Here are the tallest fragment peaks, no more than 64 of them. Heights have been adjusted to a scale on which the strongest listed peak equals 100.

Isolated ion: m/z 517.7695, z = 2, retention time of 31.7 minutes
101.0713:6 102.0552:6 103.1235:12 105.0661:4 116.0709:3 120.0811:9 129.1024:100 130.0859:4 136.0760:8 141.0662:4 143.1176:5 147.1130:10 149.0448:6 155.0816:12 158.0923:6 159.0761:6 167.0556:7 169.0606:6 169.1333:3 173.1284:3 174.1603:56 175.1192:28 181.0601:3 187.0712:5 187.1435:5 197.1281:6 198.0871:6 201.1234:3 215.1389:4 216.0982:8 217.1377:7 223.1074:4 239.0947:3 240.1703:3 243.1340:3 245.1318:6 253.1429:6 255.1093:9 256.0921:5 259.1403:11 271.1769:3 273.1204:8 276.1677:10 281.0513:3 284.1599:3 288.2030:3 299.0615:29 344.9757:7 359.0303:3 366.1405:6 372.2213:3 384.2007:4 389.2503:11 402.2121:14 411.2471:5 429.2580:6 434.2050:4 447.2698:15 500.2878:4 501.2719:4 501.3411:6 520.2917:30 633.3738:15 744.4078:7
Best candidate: EGSQIMITR
Assignment confidence: secure
Modified residues: none; Chemical formula: C42H75N13O15S; Mass error: +1.8 ppm; Matched intensity: 28%; Bond coverage: 6 of 8; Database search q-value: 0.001; From protein: DNA replication licensing factor MCM4 (dpa, Q26454); Position in protein: 831-839; Precursor neutral mass: 1033.524 Da; Order not shown by the fragments: E1-G2, S3-Q4
Peak assignments:
- Q immonium, 101.0713
- a(1), 102.0552
- y(1)-NH3, 158.0923
- a(2), 159.0761
- b(2)-H2O, 169.0606
- y(1), 175.1192
- b(2), 187.0712
- int(GSQ-H2O), 255.1093
- b(3)-H2O, 256.0921
- y(2)-NH3, 259.1403
- int(GSQ), 273.1204
- y(2), 276.1677
- y(3)-NH3, 372.2213
- y(3), 389.2503
- y(4), 520.2917
- y(5), 633.3738
- y(6)-NH3, 744.4078

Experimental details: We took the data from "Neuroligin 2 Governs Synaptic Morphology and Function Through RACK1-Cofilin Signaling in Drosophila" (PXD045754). Sample origin: Drosophila melanogaster. Sample details: extract: affinity pull-down. Protease used: trypsin. MS instrument: Q Exactive | fragmentation: HCD.